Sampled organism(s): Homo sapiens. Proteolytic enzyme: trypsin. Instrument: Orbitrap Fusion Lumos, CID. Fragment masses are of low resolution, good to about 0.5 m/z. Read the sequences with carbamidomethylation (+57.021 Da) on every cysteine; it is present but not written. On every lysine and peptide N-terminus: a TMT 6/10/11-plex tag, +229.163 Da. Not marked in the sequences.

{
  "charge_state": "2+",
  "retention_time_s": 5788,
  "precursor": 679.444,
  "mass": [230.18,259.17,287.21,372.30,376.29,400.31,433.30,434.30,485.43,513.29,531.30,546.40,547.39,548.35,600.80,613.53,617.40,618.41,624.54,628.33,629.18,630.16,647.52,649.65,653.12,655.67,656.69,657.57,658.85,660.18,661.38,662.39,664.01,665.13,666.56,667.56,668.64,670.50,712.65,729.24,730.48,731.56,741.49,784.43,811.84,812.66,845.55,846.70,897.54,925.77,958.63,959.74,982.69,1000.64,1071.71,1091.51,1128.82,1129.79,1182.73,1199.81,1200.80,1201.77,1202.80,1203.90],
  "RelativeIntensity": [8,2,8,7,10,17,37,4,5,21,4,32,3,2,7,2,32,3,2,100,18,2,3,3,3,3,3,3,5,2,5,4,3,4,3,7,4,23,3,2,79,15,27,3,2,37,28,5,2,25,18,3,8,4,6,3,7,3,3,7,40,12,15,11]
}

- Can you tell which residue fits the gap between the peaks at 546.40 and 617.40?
  For a gap of 71.00, the match is alanine (A), with residue mass 71.04.

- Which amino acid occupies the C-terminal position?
  K (lysine).

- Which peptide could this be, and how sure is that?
  GLLDLALGK
Probability: 99%

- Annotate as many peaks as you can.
  - 376.29: y1
- 433.30: y2
- 546.40: y3
- 617.40: y4
- 730.48: y5
- 845.55: y6
- 958.63: y7
- 1071.71: y8
- 287.21: b1
- 400.31: b2
- 513.29: b3
- 628.33: b4
- 741.49: b5
- 812.66: b6
- 925.77: b7
- 982.69: b8
- 259.17: a1
- 372.30: a2
- 485.43: a3
- 670.50: precursor-18^2
- 434.30: y2 M+1
- 547.39: y3 M+1
- 618.41: y4 M+1
- 629.18: b4 M+1
- 731.56: y5 M+1
- 846.70: y6 M+1
- 959.74: y7 M+1

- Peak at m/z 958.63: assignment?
  For m/z 958.63, the assignment is y7: the last 7 residues (LDLALGK), charge 1+.

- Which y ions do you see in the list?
  y1, y2, y3, y4, y5, y6, y7 and y8.

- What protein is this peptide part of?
  Alpha-amylase 1A (AMY1A, P0DUB6), residues 179 to 187.

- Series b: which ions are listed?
  b1, b2, b3, b4, b5, b6, b7 and b8.